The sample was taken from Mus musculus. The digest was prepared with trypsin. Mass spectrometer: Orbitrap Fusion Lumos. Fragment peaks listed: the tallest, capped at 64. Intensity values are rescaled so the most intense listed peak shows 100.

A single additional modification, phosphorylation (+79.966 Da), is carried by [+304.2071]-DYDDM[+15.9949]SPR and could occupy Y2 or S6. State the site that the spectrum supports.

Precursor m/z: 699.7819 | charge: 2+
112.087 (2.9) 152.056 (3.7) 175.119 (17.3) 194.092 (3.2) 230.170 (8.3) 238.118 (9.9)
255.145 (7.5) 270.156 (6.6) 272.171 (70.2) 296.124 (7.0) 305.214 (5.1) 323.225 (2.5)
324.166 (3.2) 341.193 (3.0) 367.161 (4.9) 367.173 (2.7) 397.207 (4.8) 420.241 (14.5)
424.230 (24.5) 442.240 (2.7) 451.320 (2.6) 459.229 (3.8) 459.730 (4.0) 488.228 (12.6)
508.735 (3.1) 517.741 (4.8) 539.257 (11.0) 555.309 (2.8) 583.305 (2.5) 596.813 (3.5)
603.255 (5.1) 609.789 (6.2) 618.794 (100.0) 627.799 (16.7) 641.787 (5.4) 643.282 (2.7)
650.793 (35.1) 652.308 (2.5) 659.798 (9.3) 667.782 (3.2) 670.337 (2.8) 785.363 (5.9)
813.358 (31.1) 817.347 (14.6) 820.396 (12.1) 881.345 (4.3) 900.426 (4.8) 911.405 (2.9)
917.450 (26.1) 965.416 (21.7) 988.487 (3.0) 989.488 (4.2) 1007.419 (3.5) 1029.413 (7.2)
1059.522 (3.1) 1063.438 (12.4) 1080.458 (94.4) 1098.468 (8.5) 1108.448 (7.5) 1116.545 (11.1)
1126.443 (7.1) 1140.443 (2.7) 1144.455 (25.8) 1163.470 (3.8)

With the modification at S6, the peptide reads [+304.2071]-DYDDM[+15.9949]S[+79.9663]PR. There is a fit between b2+ at 583.305 and b4+ at 813.358 and S6, and none between b2+ at 583.305 and b4+ at 813.358 and Y2.

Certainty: very strong
Annotated peaks: 112.087 (immonium R-NH3); 175.119 (y1+); 255.145 (y2-NH3+); 272.171 (y2+); 305.214 (tag ion); 341.193 (y3-H3PO4+); 420.241 (b1+); 488.228 (y4-H3PO4+); 555.309 (a2+); 583.305 (b2+); 603.255 (y5-H3PO4+); 650.793 (precursor-H3PO4++); 667.782 (precursor-CH4SO++); 670.337 (a3+); 785.363 (a4+); 813.358 (b4+); 881.345 (y7-H3PO4+); 1029.413 (b6-H3PO4+)